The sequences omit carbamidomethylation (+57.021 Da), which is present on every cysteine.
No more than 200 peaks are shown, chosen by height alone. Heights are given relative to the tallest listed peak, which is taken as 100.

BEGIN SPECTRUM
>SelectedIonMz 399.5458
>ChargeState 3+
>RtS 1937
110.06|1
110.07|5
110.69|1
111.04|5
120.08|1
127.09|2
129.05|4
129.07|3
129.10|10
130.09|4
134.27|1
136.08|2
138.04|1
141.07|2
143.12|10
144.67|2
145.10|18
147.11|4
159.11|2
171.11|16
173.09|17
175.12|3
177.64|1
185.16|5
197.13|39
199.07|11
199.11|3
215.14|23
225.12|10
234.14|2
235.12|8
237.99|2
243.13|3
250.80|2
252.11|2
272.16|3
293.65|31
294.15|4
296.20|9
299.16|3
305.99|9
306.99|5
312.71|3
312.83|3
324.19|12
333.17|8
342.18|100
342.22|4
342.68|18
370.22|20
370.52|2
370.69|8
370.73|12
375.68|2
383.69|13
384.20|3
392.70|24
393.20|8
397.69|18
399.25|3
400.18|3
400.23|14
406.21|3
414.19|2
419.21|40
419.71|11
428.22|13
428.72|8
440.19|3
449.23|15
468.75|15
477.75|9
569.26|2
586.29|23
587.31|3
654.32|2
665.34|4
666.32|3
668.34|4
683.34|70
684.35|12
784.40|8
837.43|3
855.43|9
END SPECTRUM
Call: ELVATPHNTSK
Assignment confidence: 0.99
Mods: none | Matched intensity: 73% | Backbone bonds with an ion: 8 of 10 | Protein match: 7SK snRNA methylphosphate capping enzyme (MEPCE, Q7L2J0) | Protein positions: 662-672 | Precursor neutral mass: 1195.616 Da | Order not fixed by the main ion series: E1-L2, N8-T9
Marked peaks:
| m/z | ion |
|---|---|
| 110.07 | imm. H |
| 129.10 | y1-H2O |
| 130.09 | y1-NH3 |
| 143.12 | int(VA-CO) |
| 145.10 | int(AT-CO) |
| 147.11 | y1 |
| 171.11 | int(VA) |
| 173.09 | int(AT) |
| 199.11 | int(TP) |
| 215.14 | a2 |
| 225.12 | y4++ |
| 234.14 | y2 |
| 235.12 | int(PH) |
| 243.13 | b2 |
| 252.11 | int(HN) |
| 272.16 | int(VAT) |
| 293.65 | y5++ |
| 294.15 | y5++ iso1 |
| 324.19 | b3-H2O |
| 333.17 | y6-H2O++ |
| 342.18 | y6++ |
| 342.68 | y6++ iso1 |
| 383.69 | y7-H2O++ |
| 384.20 | y7-H2O++ iso1 |
| 392.70 | y7++ |
| 393.20 | y7++ iso1 |
| 419.21 | y8-H2O++ |
| 419.71 | y8-H2O++ iso1 |
| 428.22 | y8++ |
| 428.72 | y8++ iso1 |
| 440.19 | int(HNTS) |
| 449.23 | y4 |
| 468.75 | y9-H2O++ |
| 477.75 | y9++ |
| 569.26 | y5-NH3 |
| 586.29 | y5 |
| 665.34 | y6-H2O |
| 666.32 | y6-NH3 |
| 683.34 | y6 |
| 684.35 | y6 iso1 |
| 784.40 | y7 |
| 837.43 | y8-H2O |
| 855.43 | y8 |

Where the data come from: Sample source (organism): Homo sapiens. Fragmentation type: HCD.